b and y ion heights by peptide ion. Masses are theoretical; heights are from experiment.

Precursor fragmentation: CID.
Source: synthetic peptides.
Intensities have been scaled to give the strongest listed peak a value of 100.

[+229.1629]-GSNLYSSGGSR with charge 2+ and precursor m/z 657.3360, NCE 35
262.151 3 y2
287.192 10 b1
319.172 3 y3
357.164 21 y7^2
374.224 17 b2
376.194 48 y4
413.706 2 y8^2
463.226 21 y5
470.728 9 y9^2
488.267 52 b3
514.244 5 y10^2
550.258 36 y6
601.351 90 b4
713.321 45 y7
764.414 100 b5
826.405 29 y8
851.446 59 b6
938.478 34 b7
940.448 24 y9
995.500 26 b8
1027.480 24 y10
1052.521 29 b9
1139.553 41 b10

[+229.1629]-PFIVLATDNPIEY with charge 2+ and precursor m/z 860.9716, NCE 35
311.124 2 y2
474.291 6 b2
521.261 22 y4
587.375 19 b3
635.304 11 y5
686.444 48 b4
750.330 7 y6
799.528 59 b5
851.378 9 y7
870.565 72 b6
922.415 22 y8
971.613 24 b7
1035.499 22 y9
1086.640 20 b8
1134.568 7 y10
1200.683 100 b9
1410.819 13 b11

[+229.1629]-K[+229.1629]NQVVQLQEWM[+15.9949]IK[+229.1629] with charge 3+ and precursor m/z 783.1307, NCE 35
376.276 30 y1
415.268 13 b3^2
464.803 23 b4^2
489.360 27 y2
514.337 27 b5^2
578.366 97 b6^2
634.908 43 b7^2
636.395 23 y3
698.937 83 b8^2
763.459 100 b9^2
822.474 30 y4
856.498 47 b10^2
928.598 10 b4
930.016 47 b11^2
951.517 27 y5
986.558 33 b12^2
1027.666 17 b5
1079.576 20 y6
1155.725 10 b6
1192.660 10 y7
1268.809 7 b7
1320.718 3 y8

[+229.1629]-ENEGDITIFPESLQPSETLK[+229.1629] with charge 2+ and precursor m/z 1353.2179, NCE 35
473.256 2 b2
489.360 3 y2
590.407 9 y3
602.298 14 b3
659.320 5 b4
719.450 3 y4
774.347 73 b5
806.482 2 y5
859.482 2 y13^2
887.431 27 b6
903.535 89 y6
966.548 26 y15^2
988.478 31 b7
1024.062 2 y16^2
1031.593 9 y7
1101.562 63 b8
1144.677 3 y8
1174.115 1 y19^2
1231.710 26 y9
1248.631 81 b9
1360.752 3 y10
1457.805 100 y11
1474.726 10 b11
1561.758 6 b12
1604.873 68 y12
1674.842 6 b13
1717.957 14 y13
1802.901 29 b14
1819.005 15 y14
1932.089 22 y15
1986.986 1 b16

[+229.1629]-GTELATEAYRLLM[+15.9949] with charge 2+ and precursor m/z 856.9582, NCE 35
279.137 1 y2
287.192 6 b1
388.239 12 b2
392.221 7 y3
517.282 61 b3
548.323 4 y4
598.821 3 y10^2
630.366 43 b4
661.351 97 b10^2
663.342 1 y11^2
701.403 41 b5
711.386 7 y5
713.866 3 y12^2
717.893 36 b11^2
774.435 100 b12^2
782.423 49 y6
802.451 54 b6
911.466 7 y7
931.493 61 b7
1002.531 46 b8
1012.513 19 y8
1083.550 17 y9
1165.594 14 b9
1196.634 19 y10
1321.695 1 b10
1325.677 4 y11
1426.725 3 y12
1434.779 3 b11
1547.863 3 b12

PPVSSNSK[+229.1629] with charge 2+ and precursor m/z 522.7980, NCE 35
195.113 3 b2
294.181 12 b3
376.276 17 y1
381.213 8 b4
425.745 2 y6^2
463.308 29 y2
468.245 10 b5
474.272 100 y7^2
577.351 18 y3
582.288 4 b6
664.383 26 y4
669.320 2 b7
751.415 70 y5
850.483 18 y6
947.536 11 y7

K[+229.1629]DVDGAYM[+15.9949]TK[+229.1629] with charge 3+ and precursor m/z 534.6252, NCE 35
188.642 1 y1^2
239.165 1 y2^2
312.683 22 y3^2
344.197 3 b4^2
372.708 4 b5^2
376.276 67 y1
394.215 51 y4^2
408.227 42 b6^2
429.733 7 y5^2
458.244 21 y6^2
473.292 15 b2
477.323 75 y2
489.758 100 b7^2
515.757 63 y7^2
563.276 60 b8^2
565.292 4 y8^2
572.361 7 b3
613.800 63 b9^2
622.805 4 y9^2
624.359 49 y3
687.387 16 b4
744.409 7 b5
787.422 12 y4
815.446 49 b6
978.509 14 b7

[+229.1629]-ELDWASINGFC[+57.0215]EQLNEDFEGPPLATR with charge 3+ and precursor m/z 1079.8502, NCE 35
347.204 11 y3
359.213 3 b1
472.297 2 b2
494.267 1 y9^2
557.341 7 y5
587.324 12 b3
654.393 62 y6
673.323 3 y12^2
711.415 100 y7
729.865 7 y13^2
773.403 20 b4
793.894 2 y14^2
840.457 30 y8
844.440 37 b5
858.415 5 y15^2
931.472 13 b6
938.431 11 y16^2
987.526 18 y9
1011.965 3 y17^2
1040.476 10 y18^2
1044.556 52 b7
1097.497 3 y19^2
1102.553 25 y10
1154.039 2 y20^2
1158.599 20 b8
1197.555 17 y21^2
1215.621 9 b9
1231.595 9 y11
1326.113 4 y23^2
1345.638 23 y12
1362.689 29 b10
1383.627 8 y24^2
1440.169 2 y25^2
1458.722 11 y13
1522.720 10 b11
1586.781 2 y14
1651.762 7 b12
1715.823 1 y15
1779.821 3 b13
1875.854 3 y16
1892.905 4 b14

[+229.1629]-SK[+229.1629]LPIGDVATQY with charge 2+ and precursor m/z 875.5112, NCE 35
310.140 2 y2
411.187 3 y3
482.225 1 y4
527.855 3 b6^2
581.293 2 y5
585.368 84 b7^2
634.903 41 b8^2
670.421 70 b9^2
674.460 9 b2
720.945 53 b10^2
753.341 2 y7
784.974 100 b11^2
787.544 32 b3
866.425 20 y8
963.478 15 y9
997.681 16 b5
1054.703 3 b6
1076.562 3 y10
1169.729 15 b7
1268.798 11 b8
1339.835 17 b9
1433.820 1 y11
1440.883 6 b10

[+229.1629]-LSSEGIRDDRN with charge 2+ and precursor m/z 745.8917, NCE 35
289.162 27 y2
343.254 4 b1
404.189 53 y3
430.286 4 b2
517.318 2 b3
519.216 11 y4
531.252 2 y9^2
544.301 9 b8^2
574.768 2 y10^2
601.814 24 b9^2
646.361 24 b4
675.317 4 y5
679.865 78 b10^2
703.382 4 b5
816.466 4 b6
845.422 9 y7
972.568 16 b7
1087.594 100 b8
1202.621 42 b9